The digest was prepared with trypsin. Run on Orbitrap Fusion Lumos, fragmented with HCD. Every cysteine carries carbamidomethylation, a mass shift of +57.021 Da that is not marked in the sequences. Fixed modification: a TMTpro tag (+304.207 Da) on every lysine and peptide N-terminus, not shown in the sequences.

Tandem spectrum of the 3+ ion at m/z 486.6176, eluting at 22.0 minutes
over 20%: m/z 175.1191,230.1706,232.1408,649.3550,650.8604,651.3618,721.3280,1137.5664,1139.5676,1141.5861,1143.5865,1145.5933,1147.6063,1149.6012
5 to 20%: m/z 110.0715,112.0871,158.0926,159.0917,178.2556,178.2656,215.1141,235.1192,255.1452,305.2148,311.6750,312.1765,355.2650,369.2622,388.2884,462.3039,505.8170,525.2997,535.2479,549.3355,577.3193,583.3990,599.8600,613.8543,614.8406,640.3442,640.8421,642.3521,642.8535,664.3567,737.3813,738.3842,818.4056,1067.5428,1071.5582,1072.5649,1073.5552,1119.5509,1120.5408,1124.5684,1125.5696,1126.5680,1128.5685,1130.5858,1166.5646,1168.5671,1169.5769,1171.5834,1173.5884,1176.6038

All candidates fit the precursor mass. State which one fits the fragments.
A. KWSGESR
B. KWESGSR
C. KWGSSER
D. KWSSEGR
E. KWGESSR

Choice D, KWSSEGR.

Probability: 0.99
Identified fragments: 112.0871 imm R-17 | 158.0926 y1-17 | 159.0917 imm W | 175.1191 y1 | 215.1141 y2-17 | 232.1408 y2 | 305.2148 cleaved tag | 369.2622 b1^2 | 462.3039 b2^2 | 505.8170 b3^2 | 535.2479 y5 | 549.3355 b4^2 | 613.8543 b5^2 | 721.3280 y6